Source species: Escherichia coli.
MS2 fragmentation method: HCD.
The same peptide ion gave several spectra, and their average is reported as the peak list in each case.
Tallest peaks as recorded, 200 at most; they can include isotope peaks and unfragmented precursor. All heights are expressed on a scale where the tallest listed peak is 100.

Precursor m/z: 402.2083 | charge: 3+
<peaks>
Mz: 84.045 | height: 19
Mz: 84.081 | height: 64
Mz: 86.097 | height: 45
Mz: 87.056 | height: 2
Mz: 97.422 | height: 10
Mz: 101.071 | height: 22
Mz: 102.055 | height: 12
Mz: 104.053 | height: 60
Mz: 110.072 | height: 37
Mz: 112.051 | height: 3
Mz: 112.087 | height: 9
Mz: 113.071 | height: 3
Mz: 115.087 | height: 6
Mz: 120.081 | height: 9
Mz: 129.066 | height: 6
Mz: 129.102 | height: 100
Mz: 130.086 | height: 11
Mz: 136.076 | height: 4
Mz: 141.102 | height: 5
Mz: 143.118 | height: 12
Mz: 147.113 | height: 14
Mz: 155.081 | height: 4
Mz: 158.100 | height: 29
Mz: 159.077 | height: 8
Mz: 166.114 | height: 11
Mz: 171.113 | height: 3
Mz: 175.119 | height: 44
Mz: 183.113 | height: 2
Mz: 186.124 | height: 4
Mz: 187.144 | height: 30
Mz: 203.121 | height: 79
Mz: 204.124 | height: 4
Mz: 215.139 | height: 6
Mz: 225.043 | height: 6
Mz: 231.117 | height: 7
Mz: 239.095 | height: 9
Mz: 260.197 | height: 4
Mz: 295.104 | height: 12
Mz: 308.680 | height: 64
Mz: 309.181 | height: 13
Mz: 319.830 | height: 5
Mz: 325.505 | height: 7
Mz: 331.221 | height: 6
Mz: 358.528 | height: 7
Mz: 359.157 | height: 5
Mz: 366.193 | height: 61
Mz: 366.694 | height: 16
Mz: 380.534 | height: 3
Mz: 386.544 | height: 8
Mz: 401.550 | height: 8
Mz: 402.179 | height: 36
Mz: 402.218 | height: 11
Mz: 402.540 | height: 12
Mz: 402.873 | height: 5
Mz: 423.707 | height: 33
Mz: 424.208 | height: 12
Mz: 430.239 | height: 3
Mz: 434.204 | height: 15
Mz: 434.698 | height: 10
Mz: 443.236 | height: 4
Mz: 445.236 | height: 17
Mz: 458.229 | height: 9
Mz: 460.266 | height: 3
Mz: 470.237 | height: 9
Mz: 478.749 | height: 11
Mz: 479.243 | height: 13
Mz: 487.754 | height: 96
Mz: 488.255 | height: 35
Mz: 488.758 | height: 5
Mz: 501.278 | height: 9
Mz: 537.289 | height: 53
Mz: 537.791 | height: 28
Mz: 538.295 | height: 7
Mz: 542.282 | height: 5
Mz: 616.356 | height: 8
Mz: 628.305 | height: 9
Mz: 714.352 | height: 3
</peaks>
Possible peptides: {"MVKDN(+0.98)GVERR": 0.99}
Modified residues: deamidation on N5
Explained intensity: 59%
Species: Escherichia coli
Residues the ladder does not order: G6-V7
Fragment matches: 84.045 immonium E-H2O, 84.081 immonium K-NH3, 102.055 immonium E, 104.053 immonium M, 112.087 immonium R-NH3, 166.114 y2++, 175.119 y1, 203.121 a2, 204.124 a2 isotope, 231.117 b2, 308.680 y5++, 309.181 y5++ isotope, 325.505 y8+++, 331.221 y2, 358.528 y9+++, 359.157 int. KDN(+0.98), 366.193 y6++, 366.694 y6++ isotope, 423.707 y7++, 424.208 y7++ isotope, 443.236 y3-NH3, 458.229 int. VKDN(+0.98), 460.266 y3, 478.749 y8-H2O++, 479.243 y8-NH3++, 487.754 y8++, 488.255 y8++ isotope, 488.758 y8++ 2nd isotope, 537.289 y9++, 537.791 y9++ isotope, 538.295 y9++ 2nd isotope, 616.356 y5, 714.352 y6-NH3